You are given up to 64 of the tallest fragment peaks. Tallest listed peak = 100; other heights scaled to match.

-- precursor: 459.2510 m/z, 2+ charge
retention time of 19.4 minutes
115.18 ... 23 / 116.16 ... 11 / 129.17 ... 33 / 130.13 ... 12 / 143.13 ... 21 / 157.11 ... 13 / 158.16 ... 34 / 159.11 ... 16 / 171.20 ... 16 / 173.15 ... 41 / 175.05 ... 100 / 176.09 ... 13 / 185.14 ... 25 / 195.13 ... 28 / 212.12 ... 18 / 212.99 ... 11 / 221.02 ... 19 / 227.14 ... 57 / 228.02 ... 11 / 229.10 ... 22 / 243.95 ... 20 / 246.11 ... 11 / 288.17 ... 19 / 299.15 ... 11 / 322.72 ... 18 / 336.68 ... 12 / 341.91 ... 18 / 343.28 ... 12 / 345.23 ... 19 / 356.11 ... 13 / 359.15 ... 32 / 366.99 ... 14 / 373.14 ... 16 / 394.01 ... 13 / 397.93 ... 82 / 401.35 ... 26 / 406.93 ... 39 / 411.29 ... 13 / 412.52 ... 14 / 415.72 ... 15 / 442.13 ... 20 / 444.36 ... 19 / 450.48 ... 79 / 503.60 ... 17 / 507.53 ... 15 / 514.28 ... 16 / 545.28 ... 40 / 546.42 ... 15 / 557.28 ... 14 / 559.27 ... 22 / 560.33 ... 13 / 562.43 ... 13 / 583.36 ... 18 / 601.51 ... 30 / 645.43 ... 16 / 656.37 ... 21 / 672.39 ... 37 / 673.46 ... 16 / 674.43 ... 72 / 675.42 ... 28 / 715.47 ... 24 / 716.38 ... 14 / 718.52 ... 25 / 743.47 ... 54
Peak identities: y1 +R (175.05), y2 +A (246.11), y3 +L (359.15), y4 +W (545.28), y5 +E (674.43), b2 +SR (243.95), b3 +E (373.14), b4 +W (559.27), b5 +L (672.39), b6 +A (743.47), y1-H2O (157.11), y2-NH3 (229.10), b2-NH3 (227.14), b3-NH3 (356.11), a3 (345.23), p-H2O 2+ (450.48), y4 isotope (546.42), b5 isotope (673.46), y5 isotope (675.42)
Assignment: SREWLAR (0.99)
Mods: none
Molecular formula: C40H64N14O11
Theoretical neutral mass: 916.4879 Da
Precursor mass error: -0.5 ppm
Bond coverage: 5 of 6
Order taken from the database: S1-R2

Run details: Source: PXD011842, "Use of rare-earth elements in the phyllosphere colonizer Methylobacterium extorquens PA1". In terms of species, the sample is from Methylorubrum extorquens PA1. Sample details: strain: PA1; material: bacterial cells; setting: in planta (Arabidopsis thaliana phyllosphere). Digestion protease: trypsin. Precursors were fragmented using HCD; instrument: Orbitrap Fusion. The fragment scans are low resolution (about ±0.5 m/z).